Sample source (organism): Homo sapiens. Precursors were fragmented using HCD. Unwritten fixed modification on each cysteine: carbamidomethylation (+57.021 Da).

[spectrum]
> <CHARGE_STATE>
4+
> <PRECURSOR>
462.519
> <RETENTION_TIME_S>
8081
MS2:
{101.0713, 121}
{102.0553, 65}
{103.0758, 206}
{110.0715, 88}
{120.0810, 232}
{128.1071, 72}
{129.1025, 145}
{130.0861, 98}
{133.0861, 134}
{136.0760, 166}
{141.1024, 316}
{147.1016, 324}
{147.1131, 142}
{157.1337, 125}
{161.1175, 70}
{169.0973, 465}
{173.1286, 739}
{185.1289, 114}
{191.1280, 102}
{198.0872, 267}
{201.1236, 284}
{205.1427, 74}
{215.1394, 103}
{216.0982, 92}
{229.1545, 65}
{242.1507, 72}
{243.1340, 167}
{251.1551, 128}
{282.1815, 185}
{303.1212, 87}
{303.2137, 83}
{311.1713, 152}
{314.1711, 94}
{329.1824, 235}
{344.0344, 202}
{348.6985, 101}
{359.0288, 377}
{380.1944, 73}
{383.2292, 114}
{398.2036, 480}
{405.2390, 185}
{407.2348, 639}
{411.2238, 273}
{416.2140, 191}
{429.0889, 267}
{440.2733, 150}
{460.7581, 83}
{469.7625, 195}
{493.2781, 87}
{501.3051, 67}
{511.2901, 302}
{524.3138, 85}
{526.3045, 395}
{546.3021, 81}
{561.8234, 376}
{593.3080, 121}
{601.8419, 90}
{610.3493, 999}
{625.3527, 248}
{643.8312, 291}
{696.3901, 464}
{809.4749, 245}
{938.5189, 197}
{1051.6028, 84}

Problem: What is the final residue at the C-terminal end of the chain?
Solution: Residue: lysine (K).

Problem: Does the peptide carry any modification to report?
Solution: No.

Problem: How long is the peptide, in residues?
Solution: Its length is 17 residues.

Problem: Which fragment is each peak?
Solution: 147.1131: y(1) +K | 303.2137: y(2) +R | 440.2733: y(3) +H | 625.3527: y(5) +NA | 696.3901: y(6) +A | 348.6985: y(6)(2+) | 809.4749: y(7) +I | 405.2390: y(7)(2+) | 938.5189: y(8) +E | 469.7625: y(8)(2+) | 1051.6028: y(9) +L | 526.3045: y(9)(2+) | 561.8234: y(10)(2+) +A | 610.3493: y(11)(2+) +P | 407.2348: y(11)(3+) | 201.1236: b(2) +SI | 329.1824: b(3) +Q | 416.2140: b(4) +S | 129.1025: y(1)-H2O | 130.0861: y(1)-NH3 | 460.7581: y(8)-H2O(2+) | 601.8419: y(11)-NH3(2+) | 311.1713: b(3)-H2O | 398.2036: b(4)-H2O | 511.2901: b(5)-H2O | 173.1286: a(2) | 141.1024: int(PA-CO) | 157.1337: int(AL-CO) | 169.0973: int(PA) | 185.1289: int(AL) | 198.0872: int(QS-H2O) | 215.1394: int(LE-CO) | 216.0982: int(QS) | 242.1507: int(IQ) | 243.1340: int(LE) | 282.1815: int(PAL) | 314.1711: int(ALE) | 411.2238: int(PALE) | 101.0713: immonium Q | 102.0553: immonium E | 110.0715: immonium H

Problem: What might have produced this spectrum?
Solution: SIQSIVPALEIANAHRK
Match confidence: almost certain

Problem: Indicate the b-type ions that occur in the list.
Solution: b2, b3 and b4.

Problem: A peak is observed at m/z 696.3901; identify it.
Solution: The ion y(6) accounts for m/z 696.3901: the last 6 residues (ANAHRK), charge 1+.